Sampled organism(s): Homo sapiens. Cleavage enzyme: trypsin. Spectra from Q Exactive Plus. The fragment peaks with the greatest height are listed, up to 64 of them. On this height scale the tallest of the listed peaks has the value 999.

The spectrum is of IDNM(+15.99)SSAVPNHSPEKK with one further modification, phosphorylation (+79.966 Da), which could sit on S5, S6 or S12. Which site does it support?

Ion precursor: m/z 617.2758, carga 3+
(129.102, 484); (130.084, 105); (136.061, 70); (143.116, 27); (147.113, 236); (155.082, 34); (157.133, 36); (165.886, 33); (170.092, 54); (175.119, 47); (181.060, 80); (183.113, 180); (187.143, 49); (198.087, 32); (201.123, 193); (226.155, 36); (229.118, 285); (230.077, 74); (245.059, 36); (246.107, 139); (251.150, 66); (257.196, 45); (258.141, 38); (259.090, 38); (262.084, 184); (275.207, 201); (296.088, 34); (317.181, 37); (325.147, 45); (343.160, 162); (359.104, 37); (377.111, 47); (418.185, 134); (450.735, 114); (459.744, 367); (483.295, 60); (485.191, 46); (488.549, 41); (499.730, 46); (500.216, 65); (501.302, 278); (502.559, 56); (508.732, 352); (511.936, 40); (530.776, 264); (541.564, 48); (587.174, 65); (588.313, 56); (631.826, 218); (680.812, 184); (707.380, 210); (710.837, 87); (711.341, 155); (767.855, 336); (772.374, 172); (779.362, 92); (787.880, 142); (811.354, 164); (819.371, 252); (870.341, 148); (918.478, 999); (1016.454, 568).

Supporting ion data: y8^2 at 508.732 and y8 at 1016.454. Fit: S12, not S6. Fits S12, not S5: y8^2 at 508.732 and y8 at 1016.454. The site turns out to be S12: IDNM(+15.99)SSAVPNHS(+79.97)PEKK.

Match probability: 99%
Marked peaks: 129.102 y1-H2O | 130.084 y1-NH3 | 147.113 y1 | 201.123 a2 | 229.118 b2 | 230.077 internal-DN | 246.107 internal-SSA | 257.196 y2-H2O | 262.084 internal-NM(+15.99) | 275.207 y2 | 325.147 b3-H2O | 343.160 b3 | 377.111 internal-DNM(+15.99) | 459.744 y8-H3PO4^2 | 483.295 y4-H2O | 499.730 y8-H2O^2 | 500.216 y8-NH3^2 | 501.302 y4 | 508.732 y8^2 | 588.313 y11-H3PO4^2 | 631.826 y12-H3PO4^2 | 680.812 y12^2 | 707.380 y6-H3PO4 | 811.354 y14^2 | 918.478 y8-H3PO4 | 1016.454 y8